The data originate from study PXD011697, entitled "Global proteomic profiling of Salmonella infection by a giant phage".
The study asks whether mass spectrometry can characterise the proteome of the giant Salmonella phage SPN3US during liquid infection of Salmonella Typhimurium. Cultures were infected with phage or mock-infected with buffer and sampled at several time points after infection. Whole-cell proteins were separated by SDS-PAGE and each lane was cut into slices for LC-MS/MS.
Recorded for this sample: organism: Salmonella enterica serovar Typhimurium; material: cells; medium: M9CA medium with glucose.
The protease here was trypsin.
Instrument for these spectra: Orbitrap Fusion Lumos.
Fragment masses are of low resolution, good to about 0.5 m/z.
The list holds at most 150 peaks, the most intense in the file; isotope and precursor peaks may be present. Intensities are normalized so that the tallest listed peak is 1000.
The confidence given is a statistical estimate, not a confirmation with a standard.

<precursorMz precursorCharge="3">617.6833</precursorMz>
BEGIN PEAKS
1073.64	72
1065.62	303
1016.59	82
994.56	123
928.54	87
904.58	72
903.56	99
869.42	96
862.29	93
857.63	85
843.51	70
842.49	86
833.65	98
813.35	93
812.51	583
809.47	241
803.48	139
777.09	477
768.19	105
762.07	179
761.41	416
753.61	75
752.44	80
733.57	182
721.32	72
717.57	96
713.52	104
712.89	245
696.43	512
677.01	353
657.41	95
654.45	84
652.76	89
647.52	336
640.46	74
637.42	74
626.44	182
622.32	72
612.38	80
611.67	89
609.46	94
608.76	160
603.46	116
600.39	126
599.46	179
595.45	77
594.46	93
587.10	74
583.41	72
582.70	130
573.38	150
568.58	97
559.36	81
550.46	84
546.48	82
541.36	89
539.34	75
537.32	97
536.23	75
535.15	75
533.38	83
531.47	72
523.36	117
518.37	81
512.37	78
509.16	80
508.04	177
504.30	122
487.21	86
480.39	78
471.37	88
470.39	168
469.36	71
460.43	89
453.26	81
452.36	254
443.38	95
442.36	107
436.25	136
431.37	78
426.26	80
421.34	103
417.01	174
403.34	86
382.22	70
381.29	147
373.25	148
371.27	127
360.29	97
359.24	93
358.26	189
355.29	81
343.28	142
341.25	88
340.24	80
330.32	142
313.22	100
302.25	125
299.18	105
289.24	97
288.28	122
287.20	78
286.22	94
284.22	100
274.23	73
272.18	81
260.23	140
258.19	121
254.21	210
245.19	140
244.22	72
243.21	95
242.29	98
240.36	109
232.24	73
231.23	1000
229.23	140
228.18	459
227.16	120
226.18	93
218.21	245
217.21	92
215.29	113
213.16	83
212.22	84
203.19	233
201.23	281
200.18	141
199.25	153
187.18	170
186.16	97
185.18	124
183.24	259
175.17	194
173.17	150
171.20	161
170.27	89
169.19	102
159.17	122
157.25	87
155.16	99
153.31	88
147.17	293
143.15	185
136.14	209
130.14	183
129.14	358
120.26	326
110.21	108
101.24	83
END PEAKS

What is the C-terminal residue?
K (lysine).

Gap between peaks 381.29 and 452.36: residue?
The difference is 71.07, which corresponds to alanine (A), residue mass 71.04.

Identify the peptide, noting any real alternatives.
GAVASLTSVAK(+57.02)LPFAYAK (90%)

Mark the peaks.
| m/z | ion |
|---|---|
| 120.26 | immonium F |
| 129.14 | b2+ |
| 136.14 | immonium Y |
| 147.17 | y1+ |
| 218.21 | y2+ |
| 228.18 | b3+ |
| 299.18 | b4+ |
| 381.29 | y3+ |
| 452.36 | y4+ |
| 453.26 | y4+ 13C |
| 533.38 | y9++ |
| 599.46 | y5+ |
| 626.44 | y11++ |
| 677.01 | y12++ |
| 696.43 | y6+ |
| 733.57 | y13++ |
| 777.09 | y14++ |
| 809.47 | y7+ |
| 812.51 | y15++ |
| 862.29 | y16++ |
| 994.56 | y8+ |
| 1065.62 | y9+ |

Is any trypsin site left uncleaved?
Zero missed sites.

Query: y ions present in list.
y1, y2, y3, y4, y5, y6, y7, y8, y9, y11, y12, y13, y14, y15 and y16.

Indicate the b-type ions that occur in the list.
b2, b3 and b4.

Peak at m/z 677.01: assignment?
The peak at m/z 677.01 is y12++: the last 12 residues (TSVAKLPFAYAK), charge 2+.